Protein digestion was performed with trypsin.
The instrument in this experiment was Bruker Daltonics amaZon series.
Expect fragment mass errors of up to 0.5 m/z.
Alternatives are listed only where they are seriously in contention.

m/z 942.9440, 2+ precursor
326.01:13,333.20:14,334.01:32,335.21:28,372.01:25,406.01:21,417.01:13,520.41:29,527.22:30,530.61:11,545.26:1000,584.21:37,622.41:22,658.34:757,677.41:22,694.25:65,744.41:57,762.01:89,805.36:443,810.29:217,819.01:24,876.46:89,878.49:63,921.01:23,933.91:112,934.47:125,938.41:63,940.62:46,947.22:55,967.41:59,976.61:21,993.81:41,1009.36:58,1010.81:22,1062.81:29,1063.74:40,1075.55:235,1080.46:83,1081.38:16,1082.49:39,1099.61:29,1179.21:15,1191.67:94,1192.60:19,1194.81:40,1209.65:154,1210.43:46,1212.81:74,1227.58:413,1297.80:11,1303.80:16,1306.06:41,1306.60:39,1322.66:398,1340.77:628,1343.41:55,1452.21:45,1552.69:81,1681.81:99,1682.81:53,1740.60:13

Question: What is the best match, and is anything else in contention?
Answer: MMTAFLDQAAFLPDEGK (confident, 99%)

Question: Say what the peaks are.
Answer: 333.20 (y3); 545.26 (y5); 658.34 (y6); 805.36 (y7); 876.46 (y8); 1075.55 (y10); 810.29 (b7); 938.41 (b8); 1009.36 (b9); 1080.46 (b10); 1227.58 (b11); 1340.77 (b12); 1552.69 (b14); 1681.81 (b15); 527.22 (y5-H2O); 677.41 (b6-H2O); 1209.65 (b11-H2O); 1322.66 (b12-H2O); 933.91 (parent-H2O^2); 1081.38 (b10 13C); 1682.81 (b15 13C)

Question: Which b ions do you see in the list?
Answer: b7, b8, b9, b10, b11, b12, b14 and b15.

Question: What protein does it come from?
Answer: Phasin (dsmv_3713, S7U7B6), residues 36 to 52.

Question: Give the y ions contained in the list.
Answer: y3, y5, y6, y7, y8 and y10.